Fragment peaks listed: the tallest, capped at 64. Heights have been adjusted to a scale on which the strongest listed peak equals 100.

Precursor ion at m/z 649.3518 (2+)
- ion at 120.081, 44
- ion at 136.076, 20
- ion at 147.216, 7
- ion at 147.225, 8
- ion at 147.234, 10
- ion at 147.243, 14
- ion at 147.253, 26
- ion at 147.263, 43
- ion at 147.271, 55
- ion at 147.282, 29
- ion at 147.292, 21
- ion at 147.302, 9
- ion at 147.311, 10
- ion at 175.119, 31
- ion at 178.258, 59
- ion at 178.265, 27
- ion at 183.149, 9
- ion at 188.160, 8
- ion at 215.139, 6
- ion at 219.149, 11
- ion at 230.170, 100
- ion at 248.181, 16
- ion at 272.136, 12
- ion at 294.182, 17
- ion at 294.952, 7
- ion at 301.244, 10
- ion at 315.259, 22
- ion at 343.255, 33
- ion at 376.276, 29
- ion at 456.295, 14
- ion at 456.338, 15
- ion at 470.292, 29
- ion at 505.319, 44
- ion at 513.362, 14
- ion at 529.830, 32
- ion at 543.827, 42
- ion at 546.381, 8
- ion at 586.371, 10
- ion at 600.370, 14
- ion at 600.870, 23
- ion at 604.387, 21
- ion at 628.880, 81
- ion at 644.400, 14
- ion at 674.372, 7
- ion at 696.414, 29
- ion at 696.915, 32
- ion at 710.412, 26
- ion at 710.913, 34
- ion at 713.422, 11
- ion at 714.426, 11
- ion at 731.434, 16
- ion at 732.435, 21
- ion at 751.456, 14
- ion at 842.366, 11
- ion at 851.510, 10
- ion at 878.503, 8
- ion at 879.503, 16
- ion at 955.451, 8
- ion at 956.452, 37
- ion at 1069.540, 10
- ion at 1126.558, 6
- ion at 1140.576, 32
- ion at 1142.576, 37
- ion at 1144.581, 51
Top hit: [TMT6plex]-LLGMSFMNR
Est. probability: 99%
Other contenders: none
Mods: a TMT 6/10/11-plex tag on the N-terminus
Theoretical neutral mass: 1296.6885 Da
Mass error: +0.4 ppm
Intensity explained: 23%
Observed mass: 1296.689 Da
Order not fixed by the main ion series: M7-N8
Fragment assignments:
- ion at 120.081, 44 "immonium F"
- ion at 136.076, 20 "?"
- ion at 147.216, 7 "?"
- ion at 147.225, 8 "?"
- ion at 147.234, 10 "?"
- ion at 147.243, 14 "?"
- ion at 147.253, 26 "?"
- ion at 147.263, 43 "?"
- ion at 147.271, 55 "?"
- ion at 147.282, 29 "?"
- ion at 147.292, 21 "?"
- ion at 147.302, 9 "?"
- ion at 147.311, 10 "?"
- ion at 175.119, 31 "y1"
- ion at 178.258, 59 "?"
- ion at 178.265, 27 "?"
- ion at 183.149, 9 "?"
- ion at 188.160, 8 "?"
- ion at 215.139, 6 "?"
- ion at 219.149, 11 "?"
- ion at 230.170, 100 "whole tag"
- ion at 248.181, 16 "?"
- ion at 272.136, 12 "y2-17"
- ion at 294.182, 17 "?"
- ion at 294.952, 7 "?"
- ion at 301.244, 10 "?"
- ion at 315.259, 22 "a1"
- ion at 343.255, 33 "b1"
- ion at 376.276, 29 "?"
- ion at 456.295, 14 "?"
- ion at 456.338, 15 "b2"
- ion at 470.292, 29 "?"
- ion at 505.319, 44 "?"
- ion at 513.362, 14 "b3"
- ion at 529.830, 32 "?"
- ion at 543.827, 42 "?"
- ion at 546.381, 8 "?"
- ion at 586.371, 10 "?"
- ion at 600.370, 14 "?"
- ion at 600.870, 23 "?"
- ion at 604.387, 21 "?"
- ion at 628.880, 81 "?"
- ion at 644.400, 14 "b4"
- ion at 674.372, 7 "?"
- ion at 696.414, 29 "?"
- ion at 696.915, 32 "?"
- ion at 710.412, 26 "?"
- ion at 710.913, 34 "?"
- ion at 713.422, 11 "b5-18"
- ion at 714.426, 11 "?"
- ion at 731.434, 16 "b5"
- ion at 732.435, 21 "?"
- ion at 751.456, 14 "?"
- ion at 842.366, 11 "y7"
- ion at 851.510, 10 "?"
- ion at 878.503, 8 "b6"
- ion at 879.503, 16 "?"
- ion at 955.451, 8 "y8"
- ion at 956.452, 37 "?"
- ion at 1069.540, 10 "?"
- ion at 1126.558, 6 "?"
- ion at 1140.576, 32 "?"
- ion at 1142.576, 37 "?"
- ion at 1144.581, 51 "?"

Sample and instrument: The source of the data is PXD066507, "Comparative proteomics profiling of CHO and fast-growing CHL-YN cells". Sampled organism(s): Cricetulus griseus. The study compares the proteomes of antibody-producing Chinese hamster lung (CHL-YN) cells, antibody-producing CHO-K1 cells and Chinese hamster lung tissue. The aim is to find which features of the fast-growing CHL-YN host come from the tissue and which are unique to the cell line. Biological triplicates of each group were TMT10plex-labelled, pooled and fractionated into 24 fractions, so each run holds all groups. Sample conditions: tmt channels: CHO-K1-IgG cells, CHL-YN-IgG cells, lung tissue (triplicates); fraction: 23. Digestion: trypsin. Fragmentation was carried out by HCD, with Orbitrap Fusion Lumos as the instrument.